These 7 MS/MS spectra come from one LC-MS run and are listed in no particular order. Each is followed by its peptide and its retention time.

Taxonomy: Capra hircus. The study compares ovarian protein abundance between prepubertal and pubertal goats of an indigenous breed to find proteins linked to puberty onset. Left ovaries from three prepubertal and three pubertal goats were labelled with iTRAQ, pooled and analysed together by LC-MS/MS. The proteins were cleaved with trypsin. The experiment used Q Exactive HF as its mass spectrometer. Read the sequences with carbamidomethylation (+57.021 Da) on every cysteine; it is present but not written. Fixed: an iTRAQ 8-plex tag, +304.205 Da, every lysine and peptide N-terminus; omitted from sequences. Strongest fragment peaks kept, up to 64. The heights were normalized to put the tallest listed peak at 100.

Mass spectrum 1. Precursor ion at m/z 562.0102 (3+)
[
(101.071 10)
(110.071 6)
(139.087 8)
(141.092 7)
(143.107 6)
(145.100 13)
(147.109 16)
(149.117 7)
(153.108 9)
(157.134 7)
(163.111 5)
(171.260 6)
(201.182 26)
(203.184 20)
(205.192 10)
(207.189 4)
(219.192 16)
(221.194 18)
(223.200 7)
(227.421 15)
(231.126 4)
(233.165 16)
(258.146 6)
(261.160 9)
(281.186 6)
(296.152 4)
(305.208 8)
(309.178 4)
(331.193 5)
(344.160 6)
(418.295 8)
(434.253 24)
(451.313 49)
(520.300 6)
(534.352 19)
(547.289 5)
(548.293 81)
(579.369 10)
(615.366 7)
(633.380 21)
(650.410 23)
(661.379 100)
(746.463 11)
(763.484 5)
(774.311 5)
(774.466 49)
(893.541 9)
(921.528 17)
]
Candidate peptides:
1) ENLLFLAQK | 0.99
Ion assignments:
101.071,immonium Q
233.165,int. LF-CO
261.160,int. LF
305.208,intact tag
434.253,b1
451.313,y1
520.300,a2
548.293,b2
579.369,y2
633.380,a3
650.410,y3
661.379,b3
746.463,y4-NH3
763.484,y4
774.466,b4
893.541,y5-NH3
921.528,b5
Eluted at 49.4 min

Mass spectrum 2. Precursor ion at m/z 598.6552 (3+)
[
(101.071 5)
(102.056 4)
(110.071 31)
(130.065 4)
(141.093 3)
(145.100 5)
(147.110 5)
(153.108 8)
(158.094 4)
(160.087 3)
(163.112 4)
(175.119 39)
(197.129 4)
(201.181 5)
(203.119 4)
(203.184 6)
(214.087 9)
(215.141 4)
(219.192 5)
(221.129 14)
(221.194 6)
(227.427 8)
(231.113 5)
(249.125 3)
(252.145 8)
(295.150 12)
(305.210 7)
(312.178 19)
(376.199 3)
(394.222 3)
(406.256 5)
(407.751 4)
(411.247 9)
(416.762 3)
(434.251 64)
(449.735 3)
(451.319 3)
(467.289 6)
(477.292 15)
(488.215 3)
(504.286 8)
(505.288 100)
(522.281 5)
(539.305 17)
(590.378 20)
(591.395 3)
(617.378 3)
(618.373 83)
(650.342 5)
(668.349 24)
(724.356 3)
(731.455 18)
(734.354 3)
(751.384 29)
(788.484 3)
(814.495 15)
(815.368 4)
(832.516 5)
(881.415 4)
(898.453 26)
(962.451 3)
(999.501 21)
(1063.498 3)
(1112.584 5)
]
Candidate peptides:
1) EALLTFM(+15.99)EQVHR | 0.99
Ion assignments:
101.071,immonium Q
102.056,immonium E
110.071,immonium H
158.094,y1-NH3
175.119,y1
197.129,int. LT-H2O
215.141,int. LT
221.129,int. TF-CO
231.113,int. TF-H2O
249.125,int. TF
295.150,y2-NH3
305.210,intact tag
312.178,y2
394.222,y3-NH3
406.256,a1
411.247,y3
434.251,b1
477.292,a2
505.288,b2
522.281,y4-NH3
539.305,y4
590.378,a3
618.373,b3
650.342,y5-H2O
668.349,y5
731.455,b4
751.384,y6-CH4SO
814.495,b5-H2O
815.368,y6
832.516,b5
898.453,y7-CH4SO
962.451,y7
999.501,y8-CH4SO
1063.498,y8
1112.584,y9-CH4SO
Eluted at 43.2 min

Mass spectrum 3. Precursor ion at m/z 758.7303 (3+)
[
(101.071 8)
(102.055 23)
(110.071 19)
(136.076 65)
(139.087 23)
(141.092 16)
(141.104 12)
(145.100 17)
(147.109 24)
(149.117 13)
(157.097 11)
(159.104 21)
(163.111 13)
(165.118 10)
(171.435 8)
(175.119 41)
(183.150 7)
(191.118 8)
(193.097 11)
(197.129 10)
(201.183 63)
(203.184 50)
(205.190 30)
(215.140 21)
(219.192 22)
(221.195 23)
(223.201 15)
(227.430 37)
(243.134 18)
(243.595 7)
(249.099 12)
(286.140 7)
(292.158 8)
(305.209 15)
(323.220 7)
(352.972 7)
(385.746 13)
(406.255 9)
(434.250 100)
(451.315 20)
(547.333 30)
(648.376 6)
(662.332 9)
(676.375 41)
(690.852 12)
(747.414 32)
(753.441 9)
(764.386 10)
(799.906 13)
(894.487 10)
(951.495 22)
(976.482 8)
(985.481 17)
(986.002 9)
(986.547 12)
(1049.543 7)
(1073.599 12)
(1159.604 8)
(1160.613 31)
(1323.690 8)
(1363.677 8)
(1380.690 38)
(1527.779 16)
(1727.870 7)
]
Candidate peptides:
1) EIEAFGYSSSEYKR | 0.99
Ion assignments:
102.055,immonium E
136.076,immonium Y
175.119,y1
215.140,int. IE-CO
243.134,int. IE
305.209,intact tag
385.746,y3 2+
406.255,a1
434.250,b1
547.333,b2
648.376,a3
662.332,y8 2+
676.375,b3
690.852,y9 2+
747.414,b4
753.441,y3-NH3
764.386,y10 2+
799.906,y11 2+
894.487,b5
951.495,b6
986.547,y5
1073.599,y6
1160.613,y7
1323.690,y8
1363.677,y9-NH3
1380.690,y9
1527.779,y10
1727.870,y12
Eluted at 37.6 min

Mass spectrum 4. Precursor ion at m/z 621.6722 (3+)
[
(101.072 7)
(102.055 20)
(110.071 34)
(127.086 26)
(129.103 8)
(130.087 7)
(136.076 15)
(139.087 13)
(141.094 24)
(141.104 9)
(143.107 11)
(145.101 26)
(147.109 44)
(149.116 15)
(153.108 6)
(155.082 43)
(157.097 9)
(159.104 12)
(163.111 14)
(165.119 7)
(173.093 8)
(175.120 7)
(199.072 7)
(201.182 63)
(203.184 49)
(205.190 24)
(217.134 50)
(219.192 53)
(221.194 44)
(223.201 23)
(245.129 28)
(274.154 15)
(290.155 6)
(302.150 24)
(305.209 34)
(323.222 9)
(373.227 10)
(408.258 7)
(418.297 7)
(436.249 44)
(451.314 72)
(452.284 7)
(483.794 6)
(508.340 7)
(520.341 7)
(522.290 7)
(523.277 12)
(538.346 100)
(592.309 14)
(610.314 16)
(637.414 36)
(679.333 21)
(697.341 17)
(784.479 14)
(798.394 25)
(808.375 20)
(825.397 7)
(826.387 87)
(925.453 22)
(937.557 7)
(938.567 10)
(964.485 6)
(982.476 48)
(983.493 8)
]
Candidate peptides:
1) MSSSEVGPFVSK | 0.99
Ion assignments:
102.055,immonium E
302.150,int. GPF
305.209,intact tag
408.258,a1
436.249,b1
451.314,y1
520.341,y2-H2O
523.277,b2
538.346,y2
592.309,b3-H2O
610.314,b3
637.414,y3
679.333,b4-H2O
697.341,b4
784.479,y4
798.394,a5
808.375,b5-H2O
826.387,b5
925.453,b6
982.476,b7
Eluted at 39.6 min

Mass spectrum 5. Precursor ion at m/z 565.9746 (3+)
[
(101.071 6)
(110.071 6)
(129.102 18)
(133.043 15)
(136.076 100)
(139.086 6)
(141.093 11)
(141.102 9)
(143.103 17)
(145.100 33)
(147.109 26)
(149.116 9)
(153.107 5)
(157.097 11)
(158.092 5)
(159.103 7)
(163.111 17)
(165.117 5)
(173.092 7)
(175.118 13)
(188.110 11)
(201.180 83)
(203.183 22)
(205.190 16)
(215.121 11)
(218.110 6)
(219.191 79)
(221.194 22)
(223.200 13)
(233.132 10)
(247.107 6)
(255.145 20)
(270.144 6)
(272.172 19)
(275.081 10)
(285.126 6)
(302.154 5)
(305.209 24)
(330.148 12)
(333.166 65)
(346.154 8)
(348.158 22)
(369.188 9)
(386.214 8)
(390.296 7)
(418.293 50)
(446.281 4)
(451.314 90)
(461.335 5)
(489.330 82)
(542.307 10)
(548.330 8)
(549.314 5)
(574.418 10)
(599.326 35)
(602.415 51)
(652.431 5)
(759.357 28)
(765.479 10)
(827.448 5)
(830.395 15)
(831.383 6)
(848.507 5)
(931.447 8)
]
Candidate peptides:
1) LALYTACGGVNPR | 0.99
Ion assignments:
133.043,immonium C(cam)
136.076,immonium Y
158.092,y1-NH3
175.118,y1
255.145,y2-NH3
272.172,y2
275.081,int. CGG
369.188,y3-NH3
386.214,y3
390.296,a1
418.293,b1
461.335,a2
489.330,b2
542.307,y5
574.418,a3
599.326,y6
602.415,b3
759.357,y7
765.479,b4
830.395,y8
848.507,b5-H2O
931.447,y9
Eluted at 42.9 min

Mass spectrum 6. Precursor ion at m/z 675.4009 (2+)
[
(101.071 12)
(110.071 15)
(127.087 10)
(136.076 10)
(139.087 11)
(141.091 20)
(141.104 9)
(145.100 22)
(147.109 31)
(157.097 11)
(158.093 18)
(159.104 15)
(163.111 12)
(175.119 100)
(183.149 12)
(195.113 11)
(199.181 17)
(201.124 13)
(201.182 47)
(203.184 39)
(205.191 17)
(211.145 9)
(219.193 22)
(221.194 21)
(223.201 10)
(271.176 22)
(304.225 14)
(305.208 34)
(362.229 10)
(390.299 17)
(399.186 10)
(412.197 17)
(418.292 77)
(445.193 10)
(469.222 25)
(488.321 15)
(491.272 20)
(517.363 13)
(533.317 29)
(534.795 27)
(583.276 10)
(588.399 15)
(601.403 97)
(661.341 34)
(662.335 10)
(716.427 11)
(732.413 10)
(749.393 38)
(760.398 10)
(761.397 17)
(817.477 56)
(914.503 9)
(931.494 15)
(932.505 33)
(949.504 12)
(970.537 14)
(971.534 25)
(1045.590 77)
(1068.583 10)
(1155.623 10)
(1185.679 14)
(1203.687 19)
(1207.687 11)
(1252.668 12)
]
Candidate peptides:
1) LDTDISLIR | 0.95
Ion assignments:
158.093,y1-NH3
175.119,y1
271.176,y2-NH3
390.299,a1
418.292,b1
445.193,int. DTDI
488.321,y4
533.317,b2
601.403,y5
716.427,y6
749.393,b4
817.477,y7
914.503,y8-H2O
931.494,b6-H2O
932.505,y8
949.504,b6
Eluted at 47.2 min

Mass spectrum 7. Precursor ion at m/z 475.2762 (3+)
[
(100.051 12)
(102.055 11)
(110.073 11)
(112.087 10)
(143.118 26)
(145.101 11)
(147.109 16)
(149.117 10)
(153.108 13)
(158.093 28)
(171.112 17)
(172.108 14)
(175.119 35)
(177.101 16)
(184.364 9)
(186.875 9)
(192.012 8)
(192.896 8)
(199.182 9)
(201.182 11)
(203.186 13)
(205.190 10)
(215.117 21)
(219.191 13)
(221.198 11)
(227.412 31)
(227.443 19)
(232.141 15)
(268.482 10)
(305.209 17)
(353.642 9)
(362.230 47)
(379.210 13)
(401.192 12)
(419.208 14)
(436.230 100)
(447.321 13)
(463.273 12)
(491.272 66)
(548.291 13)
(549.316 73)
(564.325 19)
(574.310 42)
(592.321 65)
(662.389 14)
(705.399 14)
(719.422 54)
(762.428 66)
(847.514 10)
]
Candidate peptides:
1) GETLGLIGFGR | 0.99
Ion assignments:
102.055,immonium E
112.087,immonium R-NH3
143.118,int. LG-CO
158.093,y1-NH3
171.112,int. LG
175.119,y1
215.117,y2-NH3
232.141,y2
362.230,b1
379.210,y3
419.208,y4-NH3
436.230,y4
463.273,a2
491.272,b2
549.316,y5
564.325,a3
574.310,b3-H2O
592.321,b3
662.389,y6
705.399,b4
719.422,y7
762.428,b5
Eluted at 49.8 min